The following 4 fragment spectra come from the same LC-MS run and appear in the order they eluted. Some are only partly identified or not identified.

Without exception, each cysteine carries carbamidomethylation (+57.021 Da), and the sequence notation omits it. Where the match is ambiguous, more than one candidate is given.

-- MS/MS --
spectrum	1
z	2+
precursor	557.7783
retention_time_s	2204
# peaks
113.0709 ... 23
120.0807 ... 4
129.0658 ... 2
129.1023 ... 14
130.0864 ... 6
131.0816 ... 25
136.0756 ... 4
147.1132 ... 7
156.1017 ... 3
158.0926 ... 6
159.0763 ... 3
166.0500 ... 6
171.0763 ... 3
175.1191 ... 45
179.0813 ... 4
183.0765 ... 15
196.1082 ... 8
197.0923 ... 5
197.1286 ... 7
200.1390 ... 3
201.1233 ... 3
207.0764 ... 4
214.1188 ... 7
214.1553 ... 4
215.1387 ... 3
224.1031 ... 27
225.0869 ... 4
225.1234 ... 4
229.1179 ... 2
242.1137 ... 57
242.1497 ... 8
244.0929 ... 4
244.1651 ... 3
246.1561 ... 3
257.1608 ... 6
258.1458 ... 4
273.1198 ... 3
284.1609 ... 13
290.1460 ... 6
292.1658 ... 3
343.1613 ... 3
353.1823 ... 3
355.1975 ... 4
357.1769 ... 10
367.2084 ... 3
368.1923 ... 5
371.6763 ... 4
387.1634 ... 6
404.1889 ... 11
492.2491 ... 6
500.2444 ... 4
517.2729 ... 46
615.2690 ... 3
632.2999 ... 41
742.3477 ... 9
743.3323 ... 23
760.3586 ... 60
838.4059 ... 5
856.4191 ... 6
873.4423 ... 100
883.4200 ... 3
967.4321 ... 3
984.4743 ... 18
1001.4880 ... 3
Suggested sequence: [+42.0106]-AQLQDLNDR
Conf.: secure, 99%
Competing matches: none
Labelled peaks: [(175.1191, "y1"), (290.1460, "y2"), (404.1889, "y3"), (517.2729, "y4"), (632.2999, "y5"), (760.3586, "y6"), (873.4423, "y7"), (242.1137, "b2"), (355.1975, "b3"), (158.0926, "y1-NH3"), (273.1198, "y2-NH3"), (387.1634, "y3-NH3"), (500.2444, "y4-NH3"), (615.2690, "y5-NH3"), (742.3477, "y6-H2O"), (743.3323, "y6-NH3"), (371.6763, "y6-H2O^2"), (856.4191, "y7-NH3"), (984.4743, "y8-NH3"), (492.2491, "y8-H2O^2"), (224.1031, "b2-H2O"), (225.0869, "b2-NH3"), (214.1188, "a2"), (201.1233, "int DL-CO"), (214.1553, "int QL-CO"), (229.1179, "int DL"), (242.1497, "int QL"), (244.0929, "int QD"), (343.1613, "int DLN"), (357.1769, "int LQD")]

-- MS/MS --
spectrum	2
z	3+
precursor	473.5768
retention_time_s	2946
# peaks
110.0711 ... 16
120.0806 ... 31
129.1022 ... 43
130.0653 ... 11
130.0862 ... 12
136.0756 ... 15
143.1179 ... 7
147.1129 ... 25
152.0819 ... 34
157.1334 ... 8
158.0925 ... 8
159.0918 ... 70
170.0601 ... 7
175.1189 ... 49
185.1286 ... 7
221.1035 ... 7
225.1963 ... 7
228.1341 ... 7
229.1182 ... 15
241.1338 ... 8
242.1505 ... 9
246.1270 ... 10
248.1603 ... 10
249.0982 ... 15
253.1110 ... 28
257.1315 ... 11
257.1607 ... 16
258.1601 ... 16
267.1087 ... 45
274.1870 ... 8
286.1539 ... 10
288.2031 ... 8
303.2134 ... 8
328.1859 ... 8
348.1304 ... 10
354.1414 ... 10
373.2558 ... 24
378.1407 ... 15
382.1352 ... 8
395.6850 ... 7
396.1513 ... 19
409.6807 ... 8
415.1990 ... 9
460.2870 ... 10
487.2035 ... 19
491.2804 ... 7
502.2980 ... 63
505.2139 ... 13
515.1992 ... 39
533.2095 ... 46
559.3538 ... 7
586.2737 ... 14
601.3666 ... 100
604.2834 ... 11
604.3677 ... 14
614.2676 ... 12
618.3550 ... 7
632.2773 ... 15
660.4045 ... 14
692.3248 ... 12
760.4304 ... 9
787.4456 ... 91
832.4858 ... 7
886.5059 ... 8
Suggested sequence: [+42.0106]-HSEHVWVEVVR
Conf.: secure, 99%
Competing matches: none
Labelled peaks: [(175.1189, "y1"), (274.1870, "y2"), (373.2558, "y3"), (502.2980, "y4"), (601.3666, "y5"), (787.4456, "y6"), (886.5059, "y7"), (267.1087, "b2"), (396.1513, "b3"), (533.2095, "b4"), (632.2773, "b5"), (409.6807, "b6^2"), (158.0925, "y1-NH3"), (257.1607, "y2-NH3"), (249.0982, "b2-H2O"), (378.1407, "b3-H2O"), (515.1992, "b4-H2O"), (614.2676, "b5-H2O"), (152.0819, "a1"), (505.2139, "a4"), (604.2834, "a5"), (229.1182, "int VE"), (258.1601, "int VW-CO"), (286.1539, "int VW"), (328.1859, "int VEV"), (354.1414, "int SEH"), (415.1990, "int WVE"), (110.0711, "immonium H"), (159.0918, "immonium W")]

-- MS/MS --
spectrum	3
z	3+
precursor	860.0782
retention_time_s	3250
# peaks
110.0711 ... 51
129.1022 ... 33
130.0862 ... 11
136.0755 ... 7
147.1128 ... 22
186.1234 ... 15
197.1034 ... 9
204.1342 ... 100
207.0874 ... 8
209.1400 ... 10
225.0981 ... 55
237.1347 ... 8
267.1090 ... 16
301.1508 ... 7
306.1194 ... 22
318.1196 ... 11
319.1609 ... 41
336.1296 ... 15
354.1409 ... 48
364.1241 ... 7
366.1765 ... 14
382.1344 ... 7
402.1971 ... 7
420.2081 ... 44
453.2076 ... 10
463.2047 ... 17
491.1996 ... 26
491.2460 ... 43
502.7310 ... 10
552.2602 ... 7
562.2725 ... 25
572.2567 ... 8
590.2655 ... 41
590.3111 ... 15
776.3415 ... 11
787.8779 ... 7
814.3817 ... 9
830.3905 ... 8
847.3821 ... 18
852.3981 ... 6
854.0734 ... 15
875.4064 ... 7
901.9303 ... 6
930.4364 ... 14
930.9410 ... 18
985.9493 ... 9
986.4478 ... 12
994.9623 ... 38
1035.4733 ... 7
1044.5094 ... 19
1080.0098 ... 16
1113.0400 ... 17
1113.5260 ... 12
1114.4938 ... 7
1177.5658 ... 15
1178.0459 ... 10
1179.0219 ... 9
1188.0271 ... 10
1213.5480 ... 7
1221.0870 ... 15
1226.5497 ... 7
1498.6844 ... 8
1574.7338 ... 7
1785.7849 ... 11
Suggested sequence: HSEHVWVEVVRDGEAEEVATN[+0.9840]GK
Conf.: secure, 99%
Competing matches: none
Labelled peaks: [(147.1128, "y1"), (204.1342, "y2"), (319.1609, "y3"), (420.2081, "y4"), (491.2460, "y5"), (590.3111, "y6"), (787.8779, "y15^2"), (852.3981, "y16^2"), (901.9303, "y17^2"), (1113.0400, "y20^2"), (1177.5658, "y21^2"), (1221.0870, "y22^2"), (225.0981, "b2"), (354.1409, "b3"), (491.1996, "b4"), (590.2655, "b5"), (776.3415, "b6"), (875.4064, "b7"), (502.7310, "b8^2"), (552.2602, "b9^2"), (830.3905, "b14^2"), (930.4364, "b16^2"), (994.9623, "b17^2"), (1044.5094, "b18^2"), (1080.0098, "b19^2"), (1188.0271, "b21^2"), (129.1022, "y1-H2O"), (130.0862, "y1-NH3"), (186.1234, "y2-H2O"), (301.1508, "y3-H2O"), (402.1971, "y4-H2O"), (207.0874, "b2-H2O"), (336.1296, "b3-H2O"), (572.2567, "b5-H2O"), (986.4478, "b8-H2O"), (985.9493, "b17-H2O^2"), (1035.4733, "b18-H2O^2"), (1179.0219, "b21-H2O^2"), (197.1034, "a2"), (463.2047, "a4"), (562.2725, "a5"), (854.0734, "precursor-H2O^3"), (209.1400, "int HV-CO"), (237.1347, "int HV"), (267.1090, "int EH"), (366.1765, "int EHV"), (453.2076, "int SEHV"), (110.0711, "immonium H"), (930.9410, "b16^2 M+1")]

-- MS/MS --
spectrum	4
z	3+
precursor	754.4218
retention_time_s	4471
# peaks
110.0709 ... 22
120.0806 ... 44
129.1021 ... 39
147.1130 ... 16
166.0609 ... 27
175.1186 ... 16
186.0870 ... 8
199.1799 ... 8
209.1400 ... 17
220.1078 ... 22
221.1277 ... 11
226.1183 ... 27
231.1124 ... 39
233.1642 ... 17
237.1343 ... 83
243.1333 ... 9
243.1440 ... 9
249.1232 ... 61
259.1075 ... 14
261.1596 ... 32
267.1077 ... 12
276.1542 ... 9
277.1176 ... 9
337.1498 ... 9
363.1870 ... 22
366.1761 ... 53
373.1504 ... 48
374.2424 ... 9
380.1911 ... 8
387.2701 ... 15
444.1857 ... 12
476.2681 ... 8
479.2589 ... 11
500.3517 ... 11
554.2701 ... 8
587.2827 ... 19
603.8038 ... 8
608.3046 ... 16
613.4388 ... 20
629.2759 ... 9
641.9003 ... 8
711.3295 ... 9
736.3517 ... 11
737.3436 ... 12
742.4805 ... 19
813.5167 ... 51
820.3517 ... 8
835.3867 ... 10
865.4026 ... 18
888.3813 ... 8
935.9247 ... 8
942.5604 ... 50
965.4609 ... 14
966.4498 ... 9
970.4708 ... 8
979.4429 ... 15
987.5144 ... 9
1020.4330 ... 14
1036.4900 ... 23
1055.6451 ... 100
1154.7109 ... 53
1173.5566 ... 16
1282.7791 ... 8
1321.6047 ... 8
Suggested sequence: VHELEQ[+0.9840]QNKVLEAELLVLR
Conf.: favoured, 70%
Competing matches: VHELEQQ[+0.9840]NKVLEAELLVLR, outside chance, 25%
The site of the modification is ambiguous.
Labelled peaks (best match): [(175.1186, "y1"), (387.2701, "y3"), (500.3517, "y4"), (613.4388, "y5"), (742.4805, "y6"), (813.5167, "y7"), (942.5604, "y8"), (1055.6451, "y9"), (1154.7109, "y10"), (641.9003, "y11^2"), (237.1343, "b2"), (366.1761, "b3"), (479.2589, "b4"), (608.3046, "b5"), (737.3436, "b6"), (865.4026, "b7"), (979.4429, "b8"), (554.2701, "b9^2"), (603.8038, "b10^2"), (209.1400, "a2"), (243.1333, "int EL"), (243.1440, "int NK"), (267.1077, "int HE"), (380.1911, "int HEL"), (110.0709, "immonium H")]

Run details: Derived from Homo sapiens. Recorded for this sample: clinical group: histologically normal; time: adult; material: spinal cord; extract: SDS-PAGE gel protein fractionation; method: gel fractionation, LTQ Orbitrap Elite; fraction: 11. The protease here was trypsin. Fragmentation: HCD.